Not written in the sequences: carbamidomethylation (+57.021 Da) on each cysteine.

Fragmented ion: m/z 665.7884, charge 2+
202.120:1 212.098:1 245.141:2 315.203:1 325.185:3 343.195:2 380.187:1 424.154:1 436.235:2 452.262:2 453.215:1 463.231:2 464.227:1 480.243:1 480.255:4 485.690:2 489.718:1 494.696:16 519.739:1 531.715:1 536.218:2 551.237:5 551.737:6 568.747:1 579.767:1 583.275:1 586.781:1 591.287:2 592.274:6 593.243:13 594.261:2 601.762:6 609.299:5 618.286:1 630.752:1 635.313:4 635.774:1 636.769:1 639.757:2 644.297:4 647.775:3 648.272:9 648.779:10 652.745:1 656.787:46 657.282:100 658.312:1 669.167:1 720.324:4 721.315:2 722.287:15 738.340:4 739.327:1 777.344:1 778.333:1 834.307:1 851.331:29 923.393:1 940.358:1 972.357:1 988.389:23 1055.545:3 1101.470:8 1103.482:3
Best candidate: QTIHEEGCNSR
Conf.: almost certain, 99%
Formula: C51H83N19O21S; Mass error: -8.2 ppm; Explained intensity: 82%; Backbone bonds with an ion: 7 of 10; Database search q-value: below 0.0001; Protein match: Gremlin-1 (GREM1, O60565); Protein's organism: Homo sapiens; Neutral mass: 1329.562 Da
Annotation: 202.120 a2; 315.203 a3; 325.185 b3-H2O; 343.195 b3; 452.262 a4; 463.231 b4-NH3; 480.255 b4; 485.690 y8-H2O 2+; 494.696 y8 2+; 536.218 y4; 551.237 y9 2+; 551.737 y9 2+ M+1; 591.287 b5-H2O; 592.274 b5-NH3; 593.243 y5; 601.762 y10 2+; 609.299 b5; 656.787 p-H2O 2+; 657.282 p-NH3 2+; 720.324 b6-H2O; 721.315 b6-NH3; 722.287 y6; 738.340 b6; 777.344 b7-H2O; 778.333 b7-NH3; 834.307 y7-NH3; 851.331 y7; 988.389 y8; 1101.470 y9

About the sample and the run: Sample origin: Homo sapiens. Proteomic and phosphoproteomic profiling of esophagogastric junction adenocarcinoma tumors and paired normal adjacent tissues from patients. The design supports tumor versus normal adjacent tissue comparisons and comparison of proteomic subtypes among tumors. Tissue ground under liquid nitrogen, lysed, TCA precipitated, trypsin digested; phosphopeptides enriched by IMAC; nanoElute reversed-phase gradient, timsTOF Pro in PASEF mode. Sample conditions: material: esophagogastric junction tissue. Proteolysis was carried out with trypsin.